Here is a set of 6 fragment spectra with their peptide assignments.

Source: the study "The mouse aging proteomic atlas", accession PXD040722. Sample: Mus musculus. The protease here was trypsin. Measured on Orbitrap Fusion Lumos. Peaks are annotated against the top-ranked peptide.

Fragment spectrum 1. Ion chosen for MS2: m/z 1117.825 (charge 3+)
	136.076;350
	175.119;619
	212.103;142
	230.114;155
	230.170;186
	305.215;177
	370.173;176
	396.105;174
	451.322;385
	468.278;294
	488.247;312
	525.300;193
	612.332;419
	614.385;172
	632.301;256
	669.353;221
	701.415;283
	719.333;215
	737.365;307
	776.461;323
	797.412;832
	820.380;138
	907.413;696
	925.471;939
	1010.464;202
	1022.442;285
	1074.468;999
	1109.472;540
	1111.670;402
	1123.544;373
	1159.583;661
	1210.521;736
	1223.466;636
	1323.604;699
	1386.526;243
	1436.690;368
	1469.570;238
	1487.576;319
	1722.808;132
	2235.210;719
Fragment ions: 136.076 -> immonium Y, 175.119 -> y(1), 212.103 -> internal-TQ-H2O, 230.114 -> internal-TQ, 305.215 -> tag ion, 370.173 -> y(3)-NH3, 468.278 -> b(1), 488.247 -> y(4), 525.300 -> b(2), 612.332 -> b(3), 632.301 -> y(6), 669.353 -> b(4), 719.333 -> y(7), 797.412 -> b(5), 820.380 -> y(8), 907.413 -> y(9), 925.471 -> b(6), 1022.442 -> y(10), 1074.468 -> b(7), 1109.472 -> y(11), 1210.521 -> y(12), 1223.466 -> b(8), 1323.604 -> y(13), 1386.526 -> b(9), 1436.690 -> y(14), 1469.570 -> b(10)-H2O, 1487.576 -> b(10), 1722.808 -> y(17)
Leading candidate: [+304.2071]-YGSGQQC[+45.9877]C[+45.9877]YTAAGTQLLTSDSTSGSTPDR (prob. 90%)

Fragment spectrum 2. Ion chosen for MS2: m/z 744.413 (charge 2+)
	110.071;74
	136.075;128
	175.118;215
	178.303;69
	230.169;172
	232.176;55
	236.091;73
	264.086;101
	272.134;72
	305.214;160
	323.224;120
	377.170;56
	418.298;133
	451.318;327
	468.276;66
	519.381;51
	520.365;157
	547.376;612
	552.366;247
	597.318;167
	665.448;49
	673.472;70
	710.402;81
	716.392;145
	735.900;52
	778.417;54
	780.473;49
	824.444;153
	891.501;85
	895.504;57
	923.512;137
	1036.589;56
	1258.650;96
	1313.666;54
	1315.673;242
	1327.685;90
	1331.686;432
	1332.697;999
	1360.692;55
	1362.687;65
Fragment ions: 136.075 -> immonium Y, 175.118 -> y(1), 272.134 -> y(2)-NH3, 305.214 -> tag ion, 468.276 -> b(1), 597.318 -> b(2), 710.402 -> b(3), 735.900 -> precursor-NH3^2+, 778.417 -> y(6), 824.444 -> b(4), 891.501 -> y(7), 923.512 -> b(5), 1036.589 -> b(6)
Leading candidate: [TMTpro]-YEINVLYNR (prob. 99%)
Modifications: a TMTpro tag on the N-terminus
Order taken from the database: Y7-N8

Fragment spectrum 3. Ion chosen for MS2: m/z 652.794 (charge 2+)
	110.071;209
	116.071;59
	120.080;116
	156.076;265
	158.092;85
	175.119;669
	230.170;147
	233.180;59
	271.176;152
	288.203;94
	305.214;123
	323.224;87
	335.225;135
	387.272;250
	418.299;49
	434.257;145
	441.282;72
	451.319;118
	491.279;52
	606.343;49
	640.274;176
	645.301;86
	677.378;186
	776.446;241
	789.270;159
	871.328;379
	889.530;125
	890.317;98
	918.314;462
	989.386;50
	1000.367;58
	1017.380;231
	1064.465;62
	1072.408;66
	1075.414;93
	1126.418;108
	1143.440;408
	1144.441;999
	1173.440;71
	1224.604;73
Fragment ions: 158.092 -> y(1)-NH3, 175.119 -> y(1), 271.176 -> y(2)-NH3, 288.203 -> y(2), 305.214 -> tag ion, 387.272 -> y(3), 434.257 -> b(1), 491.279 -> b(2), 640.274 -> b(3), 789.270 -> b(4), 871.328 -> y(7), 890.317 -> a(5), 918.314 -> b(5), 989.386 -> a(6), 1017.380 -> b(6)
Leading candidate: [+304.2071]-EGC[+45.9877]C[+45.9877]EVLR (prob. 90%)

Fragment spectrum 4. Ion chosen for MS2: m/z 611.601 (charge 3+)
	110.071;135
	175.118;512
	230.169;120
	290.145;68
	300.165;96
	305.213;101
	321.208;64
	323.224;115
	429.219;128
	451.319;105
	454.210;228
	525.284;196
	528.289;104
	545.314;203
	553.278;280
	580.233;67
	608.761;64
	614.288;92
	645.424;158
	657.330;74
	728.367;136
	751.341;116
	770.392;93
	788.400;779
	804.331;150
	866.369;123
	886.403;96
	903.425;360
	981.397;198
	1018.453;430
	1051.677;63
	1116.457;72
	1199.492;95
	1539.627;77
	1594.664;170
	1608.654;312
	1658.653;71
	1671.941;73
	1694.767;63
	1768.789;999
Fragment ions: 175.118 -> y(1), 290.145 -> y(2), 305.213 -> tag ion, 429.219 -> y(3)-NH3, 454.210 -> b(1), 525.284 -> a(2), 528.289 -> y(4)-NH3, 545.314 -> y(4), 553.278 -> b(2), 657.330 -> y(5)-NH3, 751.341 -> b(4)-CH4SO, 770.392 -> y(6)-H2O, 788.400 -> y(6), 866.369 -> b(5)-CH4SO, 886.403 -> y(7)-NH3, 903.425 -> y(7), 981.397 -> b(6)-CH4SO, 1018.453 -> y(8), 1116.457 -> y(9)-NH3
Leading candidate: [+304.2071]-C[+45.9877]VM[+15.9949]DDDNEVRDR (prob. 90%)

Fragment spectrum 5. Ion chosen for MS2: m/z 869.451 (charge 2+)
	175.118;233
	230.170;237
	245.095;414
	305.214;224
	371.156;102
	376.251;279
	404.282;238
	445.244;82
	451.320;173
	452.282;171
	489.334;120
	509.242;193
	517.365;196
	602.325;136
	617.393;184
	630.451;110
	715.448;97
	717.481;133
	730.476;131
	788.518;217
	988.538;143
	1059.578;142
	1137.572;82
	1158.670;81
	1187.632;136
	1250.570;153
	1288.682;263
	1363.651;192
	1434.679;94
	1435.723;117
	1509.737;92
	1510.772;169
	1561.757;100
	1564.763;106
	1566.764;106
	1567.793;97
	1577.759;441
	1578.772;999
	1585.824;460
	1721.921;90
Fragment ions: 175.118 -> y(1), 305.214 -> tag ion, 376.251 -> b(1), 489.334 -> b(2), 602.325 -> y(5), 617.393 -> b(3), 730.476 -> b(4)
Leading candidate: [+304.2071]-ALQIC[+45.9877]QEIQGER (prob. 90%)

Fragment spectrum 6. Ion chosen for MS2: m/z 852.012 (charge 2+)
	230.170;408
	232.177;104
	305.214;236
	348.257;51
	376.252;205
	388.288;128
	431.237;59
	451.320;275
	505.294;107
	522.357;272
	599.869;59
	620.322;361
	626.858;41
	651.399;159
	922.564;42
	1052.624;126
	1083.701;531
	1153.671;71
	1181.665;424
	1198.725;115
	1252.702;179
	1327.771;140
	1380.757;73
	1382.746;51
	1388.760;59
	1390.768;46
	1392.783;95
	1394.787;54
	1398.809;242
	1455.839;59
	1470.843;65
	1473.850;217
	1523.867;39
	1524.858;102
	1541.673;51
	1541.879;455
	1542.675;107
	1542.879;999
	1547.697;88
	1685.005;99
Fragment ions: 305.214 -> tag ion, 348.257 -> a(1), 376.252 -> b(1), 451.320 -> y(1), 505.294 -> b(2), 522.357 -> y(2), 599.869 -> y(5)^2+, 620.322 -> b(3), 626.858 -> b(6)^2+, 651.399 -> y(3), 1052.624 -> b(4), 1083.701 -> y(4), 1153.671 -> a(5), 1181.665 -> b(5), 1198.725 -> y(5), 1252.702 -> b(6), 1327.771 -> y(6)
Leading candidate: [TMTpro]-AEDK[TMTpro]EAK[TMTpro] (prob. 99%)
Modifications: a TMTpro tag on the N-terminus, a TMTpro tag on K4 and a TMTpro tag on K7
Order taken from the database: none